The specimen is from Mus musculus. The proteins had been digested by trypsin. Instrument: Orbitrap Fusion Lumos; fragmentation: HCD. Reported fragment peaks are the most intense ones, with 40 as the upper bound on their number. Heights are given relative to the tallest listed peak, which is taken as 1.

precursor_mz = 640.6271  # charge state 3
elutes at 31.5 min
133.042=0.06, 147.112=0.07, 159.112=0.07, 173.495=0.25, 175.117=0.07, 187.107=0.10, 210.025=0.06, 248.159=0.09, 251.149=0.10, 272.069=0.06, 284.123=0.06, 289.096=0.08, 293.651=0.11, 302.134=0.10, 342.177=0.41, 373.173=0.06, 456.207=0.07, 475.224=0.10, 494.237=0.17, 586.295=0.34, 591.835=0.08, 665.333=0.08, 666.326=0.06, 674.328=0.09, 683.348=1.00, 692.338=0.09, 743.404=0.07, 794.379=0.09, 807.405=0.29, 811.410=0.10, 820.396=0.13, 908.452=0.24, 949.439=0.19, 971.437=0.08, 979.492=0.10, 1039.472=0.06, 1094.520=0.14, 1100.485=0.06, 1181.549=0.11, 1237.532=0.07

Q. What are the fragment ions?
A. 175.117 [y1 +R]; 586.295 [y6]; 293.651 [y6^2+]; 683.348 [y7 +P]; 342.177 [y7^2+]; 811.410 [y8 +Q]; 971.437 [y9 +C(cam)]; 1100.485 [y10 +E]; 251.149 [b2 +LH]; 494.237 [b4 +QD]; 692.338 [b6 +PT]; 820.396 [b7 +Q]; 949.439 [b8 +E]; 475.224 [b8^2+]; 1237.532 [b10 +C(cam)Q]; 665.333 [y7-H2O]; 666.326 [y7-NH3]; 794.379 [y8-NH3]; 674.328 [b6-H2O]; 289.096 [internal-C(cam)Q]; 456.207 [internal-PTQE]; 133.042 [C(cam) immonium]

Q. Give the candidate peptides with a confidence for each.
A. {"LHQDPTQEC(cam)QPPAAGDR": 0.99}
Probably mixed in: VSDATGQM(ox)NLTK, 2+, precursor 640.81. Ions: 147.112 [y1]; 187.107 [b2]; 248.159 [y2]; 302.134 [b3]; 373.173 [b4]; 807.405 [y7]; 908.452 [y8]; 979.492 [y9]; 1094.520 [y10]; 1181.549 [y11]